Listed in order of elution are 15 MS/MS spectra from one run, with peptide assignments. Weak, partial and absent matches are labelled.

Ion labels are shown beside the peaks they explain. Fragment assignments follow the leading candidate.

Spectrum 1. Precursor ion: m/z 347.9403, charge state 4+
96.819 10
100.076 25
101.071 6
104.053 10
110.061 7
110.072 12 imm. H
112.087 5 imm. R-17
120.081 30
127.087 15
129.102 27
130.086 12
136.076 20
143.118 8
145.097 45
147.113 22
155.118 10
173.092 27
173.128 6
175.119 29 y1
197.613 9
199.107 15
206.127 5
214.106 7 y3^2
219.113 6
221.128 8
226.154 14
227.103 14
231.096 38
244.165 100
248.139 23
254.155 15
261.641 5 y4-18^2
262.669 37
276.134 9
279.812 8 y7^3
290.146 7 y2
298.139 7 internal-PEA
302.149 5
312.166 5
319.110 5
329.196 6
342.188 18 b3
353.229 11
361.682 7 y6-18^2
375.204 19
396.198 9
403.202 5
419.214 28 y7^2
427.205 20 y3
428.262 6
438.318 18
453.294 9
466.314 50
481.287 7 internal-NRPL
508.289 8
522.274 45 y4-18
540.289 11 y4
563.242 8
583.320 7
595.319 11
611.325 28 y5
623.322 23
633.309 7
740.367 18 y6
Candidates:
1. ANRPLPEALHDR 99%
PTMs: none | Formula: C59H97N21O18 | Observed mass: 1387.732 Da

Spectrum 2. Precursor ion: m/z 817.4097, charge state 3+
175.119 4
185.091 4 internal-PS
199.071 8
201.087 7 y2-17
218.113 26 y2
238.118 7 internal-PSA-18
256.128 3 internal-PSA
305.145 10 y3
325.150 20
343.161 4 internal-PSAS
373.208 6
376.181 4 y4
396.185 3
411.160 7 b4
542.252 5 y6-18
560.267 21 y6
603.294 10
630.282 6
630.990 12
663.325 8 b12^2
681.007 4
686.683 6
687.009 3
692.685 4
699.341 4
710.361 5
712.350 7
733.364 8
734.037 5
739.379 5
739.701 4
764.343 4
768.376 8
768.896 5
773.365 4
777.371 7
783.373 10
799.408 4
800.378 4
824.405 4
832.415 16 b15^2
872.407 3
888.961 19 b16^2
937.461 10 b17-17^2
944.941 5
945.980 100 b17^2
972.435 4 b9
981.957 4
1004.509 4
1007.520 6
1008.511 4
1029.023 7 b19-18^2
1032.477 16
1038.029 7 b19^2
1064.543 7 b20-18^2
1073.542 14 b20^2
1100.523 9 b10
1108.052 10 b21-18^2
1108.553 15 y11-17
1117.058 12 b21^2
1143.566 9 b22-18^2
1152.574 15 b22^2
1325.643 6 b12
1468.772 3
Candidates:
1. GSEHPH(+57.02)AAQKPQPLQLNPSASAQ 60%
2. GSEHPHAAQK(+57.02)PQPLQLNPSASAQ 5%
These differ only in where the modification sits.
Observed mass: 2449.207 Da

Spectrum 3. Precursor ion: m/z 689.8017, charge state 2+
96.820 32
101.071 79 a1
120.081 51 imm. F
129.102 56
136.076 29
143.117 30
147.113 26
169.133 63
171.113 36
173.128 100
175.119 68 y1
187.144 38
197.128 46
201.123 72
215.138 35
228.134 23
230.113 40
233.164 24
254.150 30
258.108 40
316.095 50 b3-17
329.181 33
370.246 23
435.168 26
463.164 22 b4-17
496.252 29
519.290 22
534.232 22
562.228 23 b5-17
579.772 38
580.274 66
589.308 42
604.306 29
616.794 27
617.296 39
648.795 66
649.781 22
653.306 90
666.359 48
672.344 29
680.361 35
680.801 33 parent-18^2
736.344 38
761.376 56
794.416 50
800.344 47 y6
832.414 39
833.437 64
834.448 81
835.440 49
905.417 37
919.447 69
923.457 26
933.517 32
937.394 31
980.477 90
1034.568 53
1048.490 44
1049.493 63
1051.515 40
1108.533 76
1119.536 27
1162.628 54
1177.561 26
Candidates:
1. QGM(+15.99)FVM(+31.99)PFMSR 20%
2. QGM(+15.99)FVMPFM(+31.99)SR 20%
These differ only in where the modification sits.
Observed mass: 1377.589 Da

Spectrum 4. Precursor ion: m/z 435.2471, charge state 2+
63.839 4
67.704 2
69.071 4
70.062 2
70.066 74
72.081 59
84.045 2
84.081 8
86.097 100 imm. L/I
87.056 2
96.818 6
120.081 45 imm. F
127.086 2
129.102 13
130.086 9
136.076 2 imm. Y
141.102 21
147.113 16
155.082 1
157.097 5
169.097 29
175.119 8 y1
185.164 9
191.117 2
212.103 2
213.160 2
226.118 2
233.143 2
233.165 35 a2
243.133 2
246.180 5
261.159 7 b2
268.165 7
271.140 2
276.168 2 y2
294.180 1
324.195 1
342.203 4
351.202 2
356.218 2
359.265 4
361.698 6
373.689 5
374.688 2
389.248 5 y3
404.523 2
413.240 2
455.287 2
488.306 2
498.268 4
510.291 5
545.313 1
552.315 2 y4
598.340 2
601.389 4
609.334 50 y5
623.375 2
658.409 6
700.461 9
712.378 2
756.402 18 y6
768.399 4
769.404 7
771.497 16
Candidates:
1. IFGYLTR 99%
PTMs: none | Formula: C42H64N10O10 | Observed mass: 868.480 Da

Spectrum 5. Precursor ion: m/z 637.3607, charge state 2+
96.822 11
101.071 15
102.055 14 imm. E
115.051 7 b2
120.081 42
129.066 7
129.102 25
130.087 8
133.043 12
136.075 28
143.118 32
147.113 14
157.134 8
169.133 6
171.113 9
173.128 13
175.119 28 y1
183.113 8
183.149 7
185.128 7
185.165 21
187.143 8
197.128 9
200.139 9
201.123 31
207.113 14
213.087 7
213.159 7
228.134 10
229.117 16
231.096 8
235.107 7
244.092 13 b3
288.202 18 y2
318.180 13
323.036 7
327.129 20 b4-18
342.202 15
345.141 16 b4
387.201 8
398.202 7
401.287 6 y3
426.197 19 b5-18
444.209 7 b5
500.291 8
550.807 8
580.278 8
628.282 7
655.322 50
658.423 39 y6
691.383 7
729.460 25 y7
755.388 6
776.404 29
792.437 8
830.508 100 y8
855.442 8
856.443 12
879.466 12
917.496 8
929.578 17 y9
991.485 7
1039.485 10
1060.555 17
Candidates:
1. GGETVTAGSILIR 99%
PTMs: none | Formula: C54H96N16O19 | Observed mass: 1272.707 Da

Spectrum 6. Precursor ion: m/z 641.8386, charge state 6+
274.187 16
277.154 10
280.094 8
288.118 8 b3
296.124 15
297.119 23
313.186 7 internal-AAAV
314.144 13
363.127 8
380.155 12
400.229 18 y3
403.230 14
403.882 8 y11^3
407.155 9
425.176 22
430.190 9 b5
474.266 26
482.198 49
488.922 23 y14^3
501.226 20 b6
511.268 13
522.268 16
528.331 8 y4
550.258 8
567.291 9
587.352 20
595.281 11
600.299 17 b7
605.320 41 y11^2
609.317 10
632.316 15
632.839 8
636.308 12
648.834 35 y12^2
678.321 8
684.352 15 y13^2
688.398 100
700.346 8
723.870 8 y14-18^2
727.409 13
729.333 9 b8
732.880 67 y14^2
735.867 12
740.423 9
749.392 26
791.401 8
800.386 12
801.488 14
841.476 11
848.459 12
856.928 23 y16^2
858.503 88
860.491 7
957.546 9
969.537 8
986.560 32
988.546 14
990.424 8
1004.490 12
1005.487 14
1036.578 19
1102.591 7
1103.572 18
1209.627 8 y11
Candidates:
1. TDAAAAVEPTAPAVSAPVKPTVSFTPASPSSSSHVKPQR selected as M+2 90%
PTMs: none | Formula: C168H271N47O56 | Observed mass: 3844.988 Da (M+2 peak)

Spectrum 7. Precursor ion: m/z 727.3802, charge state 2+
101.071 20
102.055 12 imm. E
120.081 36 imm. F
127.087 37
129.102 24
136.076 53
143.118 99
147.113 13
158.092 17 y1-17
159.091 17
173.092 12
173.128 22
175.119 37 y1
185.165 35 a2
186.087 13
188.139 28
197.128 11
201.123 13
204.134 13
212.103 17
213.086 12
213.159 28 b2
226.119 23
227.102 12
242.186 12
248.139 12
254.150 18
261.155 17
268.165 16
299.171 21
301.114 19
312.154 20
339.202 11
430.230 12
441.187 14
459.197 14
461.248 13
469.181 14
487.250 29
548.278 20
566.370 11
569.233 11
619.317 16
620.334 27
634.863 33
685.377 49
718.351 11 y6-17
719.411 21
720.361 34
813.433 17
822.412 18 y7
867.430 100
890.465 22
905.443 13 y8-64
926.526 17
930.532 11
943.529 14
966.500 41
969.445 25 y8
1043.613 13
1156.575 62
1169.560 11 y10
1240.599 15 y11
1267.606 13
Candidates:
1. LVATVM(+15.99)SNLGFER selected as M+1 75%
Observed mass: 1452.746 Da (M+1 peak)

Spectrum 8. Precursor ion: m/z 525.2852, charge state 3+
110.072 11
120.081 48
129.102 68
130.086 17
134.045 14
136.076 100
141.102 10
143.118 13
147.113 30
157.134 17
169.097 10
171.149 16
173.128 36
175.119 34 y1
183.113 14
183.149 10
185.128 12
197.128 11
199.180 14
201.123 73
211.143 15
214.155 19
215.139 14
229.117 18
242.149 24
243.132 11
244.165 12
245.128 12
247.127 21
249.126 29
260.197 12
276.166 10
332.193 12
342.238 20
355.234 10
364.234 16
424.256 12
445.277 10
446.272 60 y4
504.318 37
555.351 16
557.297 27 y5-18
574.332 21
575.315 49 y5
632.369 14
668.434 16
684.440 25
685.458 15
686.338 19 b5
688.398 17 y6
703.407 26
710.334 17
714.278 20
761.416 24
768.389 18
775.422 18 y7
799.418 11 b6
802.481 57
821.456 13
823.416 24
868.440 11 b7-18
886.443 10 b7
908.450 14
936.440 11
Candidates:
1. KLEEE(+57.02)LSLESIAR 25%
2. KLEE(+57.02)ELSLESIAR 20%
3. KLE(+57.02)EELSLESIAR 20%
4. K(+57.02)LEEELSLESIAR 5%
These differ only in where the modification sits.
Observed mass: 1572.834 Da

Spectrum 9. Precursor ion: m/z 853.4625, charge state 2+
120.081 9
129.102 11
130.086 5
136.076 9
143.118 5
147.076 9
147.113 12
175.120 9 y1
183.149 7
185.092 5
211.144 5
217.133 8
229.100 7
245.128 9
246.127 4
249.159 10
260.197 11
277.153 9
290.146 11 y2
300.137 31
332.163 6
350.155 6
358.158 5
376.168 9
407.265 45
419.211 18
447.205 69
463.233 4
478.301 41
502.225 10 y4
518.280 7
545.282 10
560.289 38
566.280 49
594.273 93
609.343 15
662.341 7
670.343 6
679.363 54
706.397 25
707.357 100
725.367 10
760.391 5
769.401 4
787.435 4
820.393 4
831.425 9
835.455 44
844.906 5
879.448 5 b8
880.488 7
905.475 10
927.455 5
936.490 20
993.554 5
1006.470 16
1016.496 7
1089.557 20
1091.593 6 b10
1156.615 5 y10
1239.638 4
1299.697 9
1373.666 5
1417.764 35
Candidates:
1. LAEHVDTLIVIPN(+0.98)DR 25%
Observed mass: 1704.910 Da

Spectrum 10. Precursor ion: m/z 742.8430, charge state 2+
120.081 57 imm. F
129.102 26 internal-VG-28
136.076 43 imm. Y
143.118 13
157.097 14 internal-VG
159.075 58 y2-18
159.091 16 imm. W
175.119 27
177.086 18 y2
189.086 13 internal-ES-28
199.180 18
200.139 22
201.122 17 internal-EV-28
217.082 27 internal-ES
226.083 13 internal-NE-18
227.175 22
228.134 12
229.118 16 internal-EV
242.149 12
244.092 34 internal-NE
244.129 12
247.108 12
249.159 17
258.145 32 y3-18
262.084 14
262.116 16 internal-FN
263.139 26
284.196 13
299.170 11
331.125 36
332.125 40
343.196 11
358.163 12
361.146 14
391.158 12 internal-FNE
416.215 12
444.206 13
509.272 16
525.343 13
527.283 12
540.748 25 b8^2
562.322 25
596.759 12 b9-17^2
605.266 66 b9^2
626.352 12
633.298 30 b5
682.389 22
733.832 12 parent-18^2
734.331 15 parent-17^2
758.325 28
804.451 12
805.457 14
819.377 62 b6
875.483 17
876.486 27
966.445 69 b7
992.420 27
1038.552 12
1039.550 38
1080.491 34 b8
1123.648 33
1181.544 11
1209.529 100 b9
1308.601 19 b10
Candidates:
1. RPESYWFNEVGT 99%
PTMs: none | Formula: C68H93N17O21 | Observed mass: 1483.671 Da

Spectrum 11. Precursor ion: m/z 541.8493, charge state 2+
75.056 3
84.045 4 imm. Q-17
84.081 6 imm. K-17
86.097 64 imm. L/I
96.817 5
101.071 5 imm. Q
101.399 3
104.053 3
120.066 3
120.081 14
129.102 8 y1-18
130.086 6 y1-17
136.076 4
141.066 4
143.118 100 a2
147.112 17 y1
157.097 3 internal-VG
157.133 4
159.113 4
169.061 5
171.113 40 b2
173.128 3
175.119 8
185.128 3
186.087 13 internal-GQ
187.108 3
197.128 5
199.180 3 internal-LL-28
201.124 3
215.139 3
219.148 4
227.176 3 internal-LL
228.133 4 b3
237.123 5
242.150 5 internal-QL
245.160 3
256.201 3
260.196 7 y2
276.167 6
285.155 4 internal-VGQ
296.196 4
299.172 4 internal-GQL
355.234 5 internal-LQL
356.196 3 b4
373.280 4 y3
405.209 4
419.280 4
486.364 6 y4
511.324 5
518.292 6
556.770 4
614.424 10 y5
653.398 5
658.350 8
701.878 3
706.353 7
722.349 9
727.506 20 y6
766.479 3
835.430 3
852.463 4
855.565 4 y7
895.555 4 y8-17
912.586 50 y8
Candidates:
1. AVGQLQLLIK 99%
PTMs: none | Formula: C50H91N13O13 | Observed mass: 1081.684 Da

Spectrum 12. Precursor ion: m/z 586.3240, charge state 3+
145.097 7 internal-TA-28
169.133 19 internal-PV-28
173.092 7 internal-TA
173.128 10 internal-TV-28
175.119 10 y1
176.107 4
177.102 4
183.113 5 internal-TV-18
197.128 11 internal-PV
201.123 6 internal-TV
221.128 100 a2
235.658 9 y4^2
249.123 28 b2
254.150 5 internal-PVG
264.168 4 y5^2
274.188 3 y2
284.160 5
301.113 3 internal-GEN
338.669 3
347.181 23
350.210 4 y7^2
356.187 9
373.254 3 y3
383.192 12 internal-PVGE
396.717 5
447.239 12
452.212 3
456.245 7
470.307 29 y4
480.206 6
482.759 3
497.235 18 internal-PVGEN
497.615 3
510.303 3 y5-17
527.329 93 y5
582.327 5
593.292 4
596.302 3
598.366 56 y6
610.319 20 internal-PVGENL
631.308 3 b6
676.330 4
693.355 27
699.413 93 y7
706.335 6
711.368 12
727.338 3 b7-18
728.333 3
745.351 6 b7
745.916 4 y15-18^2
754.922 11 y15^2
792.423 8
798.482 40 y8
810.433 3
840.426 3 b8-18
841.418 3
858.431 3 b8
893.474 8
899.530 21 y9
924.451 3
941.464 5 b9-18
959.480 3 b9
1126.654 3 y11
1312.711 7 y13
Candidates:
1. TFPVGENLTVTAGPVVR 99%
PTMs: none | Formula: C79H129N21O24 | Observed mass: 1755.950 Da

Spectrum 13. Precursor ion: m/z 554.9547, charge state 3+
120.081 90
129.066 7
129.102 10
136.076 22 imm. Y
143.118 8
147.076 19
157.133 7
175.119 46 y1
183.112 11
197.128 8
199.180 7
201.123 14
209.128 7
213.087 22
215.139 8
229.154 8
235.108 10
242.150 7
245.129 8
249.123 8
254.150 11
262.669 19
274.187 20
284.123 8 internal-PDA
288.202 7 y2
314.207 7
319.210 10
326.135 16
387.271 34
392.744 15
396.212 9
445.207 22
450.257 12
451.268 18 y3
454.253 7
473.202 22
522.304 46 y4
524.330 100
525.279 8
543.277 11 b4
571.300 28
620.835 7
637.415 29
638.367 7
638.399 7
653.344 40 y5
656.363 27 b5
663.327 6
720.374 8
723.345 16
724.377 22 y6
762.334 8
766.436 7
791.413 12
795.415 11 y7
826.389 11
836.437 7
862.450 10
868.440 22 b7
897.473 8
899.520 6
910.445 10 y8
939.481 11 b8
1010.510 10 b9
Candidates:
1. KLE(+57.02)DLPDAAMAYLR 30%
2. KLED(+57.02)LPDAAMAYLR 30%
3. K(+57.02)LEDLPDAAMAYLR 10%
4. (+57.02)-KLEDLPDAAMAYLR 5%
These differ only in where the modification sits.
Observed mass: 1661.842 Da

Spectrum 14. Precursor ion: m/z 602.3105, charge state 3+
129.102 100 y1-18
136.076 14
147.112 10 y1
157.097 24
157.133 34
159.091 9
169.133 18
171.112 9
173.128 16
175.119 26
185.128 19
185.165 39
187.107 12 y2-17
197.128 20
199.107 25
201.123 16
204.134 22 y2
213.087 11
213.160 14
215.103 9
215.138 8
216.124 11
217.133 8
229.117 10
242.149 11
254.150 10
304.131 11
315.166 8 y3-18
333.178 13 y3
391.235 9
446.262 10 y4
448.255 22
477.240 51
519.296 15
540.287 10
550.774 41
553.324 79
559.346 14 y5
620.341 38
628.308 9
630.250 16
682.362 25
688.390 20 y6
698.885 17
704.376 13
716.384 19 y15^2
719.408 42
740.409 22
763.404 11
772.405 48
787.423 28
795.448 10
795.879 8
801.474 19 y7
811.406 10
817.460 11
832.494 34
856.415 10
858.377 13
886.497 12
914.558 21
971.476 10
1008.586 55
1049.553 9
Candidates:
1. M(+15.99)SHISTGGGASLELLEGK selected as M+2 90%
PTMs: oxidation on M1 | Formula: C75H127N21O28S | Observed mass: 1803.910 Da (M+2 peak)

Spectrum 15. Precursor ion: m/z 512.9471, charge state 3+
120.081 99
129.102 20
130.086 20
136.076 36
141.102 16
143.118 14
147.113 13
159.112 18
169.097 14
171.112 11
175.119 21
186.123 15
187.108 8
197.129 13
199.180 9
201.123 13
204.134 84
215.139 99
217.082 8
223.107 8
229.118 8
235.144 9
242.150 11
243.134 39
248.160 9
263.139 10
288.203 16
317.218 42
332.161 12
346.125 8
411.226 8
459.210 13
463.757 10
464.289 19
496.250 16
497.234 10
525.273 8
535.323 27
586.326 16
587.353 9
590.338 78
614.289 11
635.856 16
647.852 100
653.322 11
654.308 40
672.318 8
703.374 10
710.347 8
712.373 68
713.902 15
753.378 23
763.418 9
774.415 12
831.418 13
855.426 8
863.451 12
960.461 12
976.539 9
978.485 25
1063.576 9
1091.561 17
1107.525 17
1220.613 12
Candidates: no reliable match
Observed mass: 1535.819 Da

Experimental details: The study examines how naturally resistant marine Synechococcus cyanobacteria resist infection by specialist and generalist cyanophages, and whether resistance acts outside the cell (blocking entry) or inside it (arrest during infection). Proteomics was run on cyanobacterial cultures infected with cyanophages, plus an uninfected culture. Sample details: organism: Synechococcus; treatment: cyanophage infection. Digestion enzyme: trypsin. For these measurements the instrument was Q Exactive and fragmentation was done by HCD.